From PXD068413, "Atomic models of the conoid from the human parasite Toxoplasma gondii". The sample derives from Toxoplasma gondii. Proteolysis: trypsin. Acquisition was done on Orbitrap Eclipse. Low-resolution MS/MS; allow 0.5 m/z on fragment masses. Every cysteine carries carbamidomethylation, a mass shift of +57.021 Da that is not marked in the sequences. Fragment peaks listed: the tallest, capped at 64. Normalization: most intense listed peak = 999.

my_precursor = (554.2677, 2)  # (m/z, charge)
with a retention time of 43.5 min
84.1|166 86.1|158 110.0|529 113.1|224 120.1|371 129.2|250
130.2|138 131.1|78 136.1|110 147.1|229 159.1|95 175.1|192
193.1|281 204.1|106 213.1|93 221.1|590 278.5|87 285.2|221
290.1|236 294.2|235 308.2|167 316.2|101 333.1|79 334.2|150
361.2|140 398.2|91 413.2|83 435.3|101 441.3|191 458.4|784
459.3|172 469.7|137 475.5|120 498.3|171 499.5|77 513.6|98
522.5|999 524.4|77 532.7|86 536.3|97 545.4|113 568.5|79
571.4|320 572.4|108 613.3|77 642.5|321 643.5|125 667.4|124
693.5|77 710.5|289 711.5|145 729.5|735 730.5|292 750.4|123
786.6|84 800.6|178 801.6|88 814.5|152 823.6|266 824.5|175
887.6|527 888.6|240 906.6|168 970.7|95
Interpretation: HM[+15.9949]LPN[+0.9840]GFFK, probability 0.95
Elemental formula: C52H74N12O13S
Calculated monoisotopic mass: 1106.5219 Da
Error: -1.0 ppm
Explained intensity: 27%
Cleavages seen: 8 of 8
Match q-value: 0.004
Protein: Ribosomal protein RPL32 (RPL32, A0A125YTP4)
Precursor neutral mass: 1106.521 Da
Residues whose order the peaks leave open: none
Peak assignments: 86.1 [imm. L/I], 120.1 [imm. F], 129.2 [y(1)-H2O], 147.1 [y(1)], 285.2 [b(2)], 294.2 [y(2)], 398.2 [b(3)], 441.3 [y(3)], 498.3 [y(4)], 499.5 [y(4) isotope], 545.4 [p-H2O^2+], 613.3 [y(5)], 667.4 [b(6)], 693.5 [y(6)-NH3], 710.5 [y(6)], 711.5 [y(6) isotope], 814.5 [b(7)], 823.6 [y(7)], 824.5 [y(7) isotope], 970.7 [y(8)]